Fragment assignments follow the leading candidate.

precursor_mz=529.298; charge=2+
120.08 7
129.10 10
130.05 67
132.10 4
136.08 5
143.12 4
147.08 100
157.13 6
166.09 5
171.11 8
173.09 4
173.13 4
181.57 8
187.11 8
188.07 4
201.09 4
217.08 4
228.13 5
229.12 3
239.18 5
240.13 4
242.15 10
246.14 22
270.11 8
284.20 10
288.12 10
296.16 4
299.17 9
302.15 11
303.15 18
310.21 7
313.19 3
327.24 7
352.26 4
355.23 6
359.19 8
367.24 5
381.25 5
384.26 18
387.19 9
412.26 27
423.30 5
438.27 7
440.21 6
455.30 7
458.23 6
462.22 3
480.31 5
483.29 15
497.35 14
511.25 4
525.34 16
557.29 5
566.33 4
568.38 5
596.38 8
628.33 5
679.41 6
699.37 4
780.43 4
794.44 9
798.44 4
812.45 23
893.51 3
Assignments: y1-NH3 130.05; a2 143.12; y1 147.08; b2 171.11; internal AT 173.09; internal TD 217.08; y2-H2O 228.13; y2-NH3 229.12; internal GLA 242.15; y2 246.14; internal ATD-H2O 270.11; b3 284.20; internal ATD 288.12; internal GLAG 299.17; internal AGLA 313.19; a4 327.24; b4 355.23; a5 384.26; internal ATDV 387.19; b5 412.26; y4 462.22; a6 497.35; b6 525.34; a7 568.38; b7 596.38; y6-H2O 628.33; b8-H2O 679.41; b9-H2O 794.44; b9 812.45; b10-H2O 893.51
Likeliest peptide: IGLAGLATDVQ - almost certain
Modified residues: none | Formula: C46H80N12O16 | Share of listed intensity explained: 67% | Backbone bonds with an ion: 8 of 10 | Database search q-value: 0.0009 | Species: Homo sapiens | Precursor neutral mass: 1056.581 Da | Cleavage: one end was not made by the enzyme | Order taken from the database: I1-G2, T8-D9

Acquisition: The sample material stems from Homo sapiens. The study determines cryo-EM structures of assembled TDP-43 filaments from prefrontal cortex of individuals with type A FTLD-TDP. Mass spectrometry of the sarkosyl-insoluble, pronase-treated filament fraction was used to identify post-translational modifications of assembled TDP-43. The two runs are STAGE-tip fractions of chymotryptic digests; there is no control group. Digestion of the proteins employed chymotrypsin. Instrument and fragmentation method: Orbitrap Eclipse, HCD.